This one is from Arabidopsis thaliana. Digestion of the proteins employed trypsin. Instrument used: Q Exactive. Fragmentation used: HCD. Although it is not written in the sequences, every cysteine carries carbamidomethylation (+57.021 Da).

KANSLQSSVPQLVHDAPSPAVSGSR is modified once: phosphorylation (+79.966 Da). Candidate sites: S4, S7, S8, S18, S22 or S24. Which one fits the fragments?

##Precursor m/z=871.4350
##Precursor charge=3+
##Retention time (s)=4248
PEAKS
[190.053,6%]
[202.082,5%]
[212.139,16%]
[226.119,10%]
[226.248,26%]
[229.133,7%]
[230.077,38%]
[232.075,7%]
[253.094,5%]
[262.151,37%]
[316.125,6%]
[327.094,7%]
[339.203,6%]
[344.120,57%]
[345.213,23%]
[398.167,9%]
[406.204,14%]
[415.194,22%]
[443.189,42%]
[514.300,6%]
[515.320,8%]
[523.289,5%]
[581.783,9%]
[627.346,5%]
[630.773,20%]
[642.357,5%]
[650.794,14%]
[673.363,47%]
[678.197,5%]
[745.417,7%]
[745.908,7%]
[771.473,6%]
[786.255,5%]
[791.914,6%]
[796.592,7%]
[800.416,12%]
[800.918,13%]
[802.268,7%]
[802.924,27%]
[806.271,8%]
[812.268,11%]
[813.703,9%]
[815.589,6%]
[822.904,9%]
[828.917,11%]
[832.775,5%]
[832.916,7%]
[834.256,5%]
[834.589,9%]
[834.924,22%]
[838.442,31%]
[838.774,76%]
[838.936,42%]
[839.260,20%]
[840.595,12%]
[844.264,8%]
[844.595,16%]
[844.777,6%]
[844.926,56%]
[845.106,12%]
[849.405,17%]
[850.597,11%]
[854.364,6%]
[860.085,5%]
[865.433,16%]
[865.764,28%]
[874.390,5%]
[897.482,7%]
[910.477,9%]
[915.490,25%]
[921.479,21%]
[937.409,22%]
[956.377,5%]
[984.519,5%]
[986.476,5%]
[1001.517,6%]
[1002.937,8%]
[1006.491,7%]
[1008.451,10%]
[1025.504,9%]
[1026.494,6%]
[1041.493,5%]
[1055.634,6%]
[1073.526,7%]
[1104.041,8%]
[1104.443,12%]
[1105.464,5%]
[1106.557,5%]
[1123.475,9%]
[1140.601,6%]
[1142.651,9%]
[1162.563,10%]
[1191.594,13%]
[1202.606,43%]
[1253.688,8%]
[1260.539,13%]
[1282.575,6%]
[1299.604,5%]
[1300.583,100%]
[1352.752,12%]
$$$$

The peptide is KANSLQSSVPQLVHDAPS[Phospho]PAVSGSR, with the modification on S18. The ion evidence from y4 at 406.204, y7 at 673.363 and b21(2+) at 1104.041 matches a modified S18 and not a modification on S22. Ion(s) y2 at 262.151, y4 at 406.204 and y7 at 673.363: match for S18, no match for S24. Ion evidence (b15(2+) at 802.924, b16(2+) at 838.442 and b9 at 915.490) fits S18, not S8.

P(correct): 99%
Peaks accounted for: 262.151 = y2, 406.204 = y4, 673.363 = y7, 937.409 = y9, 1008.451 = y10, 1123.475 = y11, 1260.539 = y12, 630.773 = y12(2+), 849.405 = y16(2+), 514.300 = b5, 642.357 = b6, 915.490 = b9, 1140.601 = b11, 1253.688 = b12, 627.346 = b12(2+), 1352.752 = b13, 745.417 = b14(2+), 802.924 = b15(2+), 838.442 = b16(2+), 1104.041 = b21(2+), 910.477 = y10-H3PO4, 1025.504 = y11-H3PO4, 1105.464 = y11-H2O, 1162.563 = y12-H3PO4, 581.783 = y12-H3PO4(2+), 800.416 = y16-H3PO4(2+), 1041.493 = y20-NH3(2+), 897.482 = b9-H2O, 921.479 = b18-H3PO4(2+), 838.774 = prec-H3PO4(3+), 865.433 = prec-H2O(3+), 865.764 = prec-NH3(3+), 339.203 = int. PQL, 800.918 = y16-H3PO4(2+) isotope, 838.936 = b16(2+) isotope